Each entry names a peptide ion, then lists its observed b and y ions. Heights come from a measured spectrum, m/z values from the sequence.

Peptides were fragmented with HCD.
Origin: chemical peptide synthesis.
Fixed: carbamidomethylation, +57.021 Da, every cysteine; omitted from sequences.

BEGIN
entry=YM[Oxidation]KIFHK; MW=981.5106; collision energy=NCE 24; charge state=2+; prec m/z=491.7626
ion at 147.113, 0.550 <y1>
ion at 284.172, 0.220 <y2>
ion at 311.106, 0.410 <b2>
ion at 410.231, 0.390 <y6²⁺>
ion at 418.710, 0.090 <b6²⁺>
ion at 431.240, 0.230 <y3>
ion at 439.201, 0.080 <b3>
ion at 544.324, 0.300 <y4>
ion at 552.285, 0.140 <b4>
ion at 672.419, 1.000 <y5>
ion at 699.353, 0.090 <b5>
ion at 819.455, 0.120 <y6>
ion at 836.412, 0.350 <b6>
END

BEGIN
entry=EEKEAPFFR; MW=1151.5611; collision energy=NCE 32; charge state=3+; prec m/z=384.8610
ion at 175.119, 0.440 <y1>
ion at 259.092, 0.010 <b2>
ion at 283.658, 0.230 <y4²⁺>
ion at 322.187, 0.660 <y2>
ion at 387.187, 0.020 <b3>
ion at 469.256, 1.000 <y3>
ion at 516.230, 0.050 <b4>
ion at 566.309, 0.470 <y4>
ion at 587.267, 0.050 <b5>
ion at 637.346, 0.040 <y5>
ion at 766.388, 0.030 <y6>
END

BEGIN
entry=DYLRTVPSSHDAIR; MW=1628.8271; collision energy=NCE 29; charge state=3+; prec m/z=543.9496
ion at 175.119, 0.190 <y1>
ion at 274.645, 0.020 <b4²⁺>
ion at 279.098, 0.130 <b2>
ion at 288.203, 0.050 <y2>
ion at 306.167, 0.800 <y5²⁺>
ion at 325.169, 0.110 <b5²⁺>
ion at 349.683, 0.350 <y6²⁺>
ion at 359.240, 0.370 <y3>
ion at 374.703, 0.100 <b6²⁺>
ion at 392.182, 0.010 <b3>
ion at 393.199, 0.060 <y7²⁺>
ion at 423.229, 0.060 <b7²⁺>
ion at 441.725, 1.000 <y8²⁺>
ion at 466.745, 0.020 <b8²⁺>
ion at 474.267, 0.850 <y4>
ion at 491.259, 0.030 <y9²⁺>
ion at 541.783, 0.020 <y10²⁺>
ion at 548.283, 0.080 <b4>
ion at 578.791, 0.100 <b10²⁺>
ion at 611.326, 0.440 <y5>
ion at 619.834, 0.070 <y11²⁺>
ion at 636.304, 0.190 <b11²⁺>
ion at 649.330, 0.280 <b5>
ion at 671.823, 0.090 <b12²⁺>
ion at 676.376, 0.220 <y12²⁺>
ion at 698.358, 0.210 <y6>
ion at 728.365, 0.020 <b13²⁺>
ion at 748.399, 0.620 <b6>
ion at 785.390, 0.220 <y7>
ion at 882.443, 0.340 <y8>
ion at 932.484, 0.120 <b8>
ion at 1019.516, 0.240 <b9>
END

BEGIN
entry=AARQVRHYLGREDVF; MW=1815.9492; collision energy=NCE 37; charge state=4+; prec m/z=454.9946
ion at 166.086, 0.190 <y1>
ion at 299.183, 0.010 <b3>
ion at 341.709, 0.080 <b6²⁺>
ion at 410.238, 0.080 <b7²⁺>
ion at 436.918, 0.030 <b11³⁺>
ion at 479.932, 0.050 <b12³⁺>
ion at 491.770, 0.050 <b8²⁺>
ion at 506.932, 0.010 <y12³⁺>
ion at 518.275, 1.000 <b13³⁺>
ion at 548.312, 0.010 <b9²⁺>
ion at 576.823, 0.010 <b10²⁺>
ion at 682.411, 0.010 <b6>
ion at 722.347, 0.020 <y6>
END